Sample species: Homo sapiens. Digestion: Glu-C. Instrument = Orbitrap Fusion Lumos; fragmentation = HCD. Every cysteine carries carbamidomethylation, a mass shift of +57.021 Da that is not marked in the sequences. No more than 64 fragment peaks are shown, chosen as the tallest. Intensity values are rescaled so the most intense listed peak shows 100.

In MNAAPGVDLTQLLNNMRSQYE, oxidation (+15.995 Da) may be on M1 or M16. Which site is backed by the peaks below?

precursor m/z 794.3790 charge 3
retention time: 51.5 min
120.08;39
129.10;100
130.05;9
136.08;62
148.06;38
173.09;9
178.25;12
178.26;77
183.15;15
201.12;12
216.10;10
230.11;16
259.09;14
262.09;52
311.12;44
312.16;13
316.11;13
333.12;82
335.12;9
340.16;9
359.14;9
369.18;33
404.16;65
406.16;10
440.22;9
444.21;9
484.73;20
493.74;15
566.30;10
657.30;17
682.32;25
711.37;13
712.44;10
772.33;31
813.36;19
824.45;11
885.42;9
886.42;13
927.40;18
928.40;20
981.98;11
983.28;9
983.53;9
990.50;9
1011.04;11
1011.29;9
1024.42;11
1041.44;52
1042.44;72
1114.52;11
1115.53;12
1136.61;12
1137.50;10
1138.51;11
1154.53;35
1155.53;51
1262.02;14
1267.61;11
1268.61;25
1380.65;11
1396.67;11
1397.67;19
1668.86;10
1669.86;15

The ions b_3 at 333.12, b_4 at 404.16 and y_8 at 1041.44 fit M1 and not M16. M1 is the site: M[+15.9949]NAAPGVDLTQLLNNMRSQYE.

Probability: 0.99
Annotated peaks: 148.06 (y_1); 311.12 (y_2); 682.32 (y_5); 813.36 (y_6); 927.40 (y_7); 1041.44 (y_8); 1154.53 (y_9); 1267.61 (y_10); 262.09 (b_2); 333.12 (b_3); 404.16 (b_4); 657.30 (b_7); 772.33 (b_8); 885.42 (b_9); 1114.52 (b_11); 130.05 (y_1-H2O); 1024.42 (y_8-NH3); 1137.50 (y_9-NH3); 340.16 (b_4-CH4SO); 216.10 (int SQ); 230.11 (int TQ); 369.18 (int PGVD); 136.08 (Imm-Y); 928.40 (y_7 iso1); 1115.53 (b_11 iso1); 1138.51 (y_9-NH3 iso1)